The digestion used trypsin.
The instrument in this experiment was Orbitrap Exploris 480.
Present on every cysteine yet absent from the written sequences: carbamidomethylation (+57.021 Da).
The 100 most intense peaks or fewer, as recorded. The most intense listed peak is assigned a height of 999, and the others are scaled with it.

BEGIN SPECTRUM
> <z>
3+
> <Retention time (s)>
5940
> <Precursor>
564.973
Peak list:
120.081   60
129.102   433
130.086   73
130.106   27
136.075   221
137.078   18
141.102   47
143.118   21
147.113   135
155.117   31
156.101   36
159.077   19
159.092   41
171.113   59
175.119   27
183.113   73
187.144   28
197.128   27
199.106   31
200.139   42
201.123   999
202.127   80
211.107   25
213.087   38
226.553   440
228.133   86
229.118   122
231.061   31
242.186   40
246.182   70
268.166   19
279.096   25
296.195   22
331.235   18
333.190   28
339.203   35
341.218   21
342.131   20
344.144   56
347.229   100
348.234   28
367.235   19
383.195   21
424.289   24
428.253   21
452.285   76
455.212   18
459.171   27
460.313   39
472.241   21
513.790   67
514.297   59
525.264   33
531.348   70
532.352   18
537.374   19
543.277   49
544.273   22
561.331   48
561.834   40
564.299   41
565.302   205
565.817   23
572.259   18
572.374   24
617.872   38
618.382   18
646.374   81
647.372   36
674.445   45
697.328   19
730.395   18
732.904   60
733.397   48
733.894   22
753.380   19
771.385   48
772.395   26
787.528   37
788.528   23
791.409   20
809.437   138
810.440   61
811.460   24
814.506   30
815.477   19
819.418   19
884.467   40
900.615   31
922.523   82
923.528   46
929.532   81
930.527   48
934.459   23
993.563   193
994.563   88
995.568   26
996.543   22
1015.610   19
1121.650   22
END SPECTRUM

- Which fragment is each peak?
  147.113: y1 +K, 246.182: y2 +V, 347.229: y3 +T, 460.313: y4 +L, 531.348: y5 +A, 646.374: y6 +D, 809.437: y7 +Y, 922.523: y8 +L, 993.563: y9 +A, 1121.650: y10 +K, 561.331: y10++, 617.872: y11++ +L, 732.904: y13++ +DD, 229.118: b2 +DL, 344.144: b3 +D, 459.171: b4 +D, 572.259: b5 +L, 771.385: b7 +KA, 884.467: b8 +L, 129.102: y1-H2O, 130.086: y1-NH3, 211.107: b2-H2O, 753.380: b7-H2O, 201.123: a2, 200.139: int KA, 231.061: int DD, 242.186: int LK, 279.096: int YD, 472.241: int DDLK, 136.075: Imm-Y, 130.106: y1-H2O isotope, 137.078: Imm-Y isotope, 202.127: a2 isotope, 348.234: y3 isotope, 532.352: y5 isotope, 561.834: y10++ isotope, 647.372: y6 isotope, 772.395: b7 isotope, 810.440: y7 isotope, 923.528: y8 isotope, 994.563: y9 isotope, 995.568: y9 2nd isotope

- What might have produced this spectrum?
  1. DLDDLKALYDALTVK | confident, 99%

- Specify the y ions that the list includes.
  y1, y2, y3, y4, y5, y6, y7, y8, y9, y10, y11 and y13.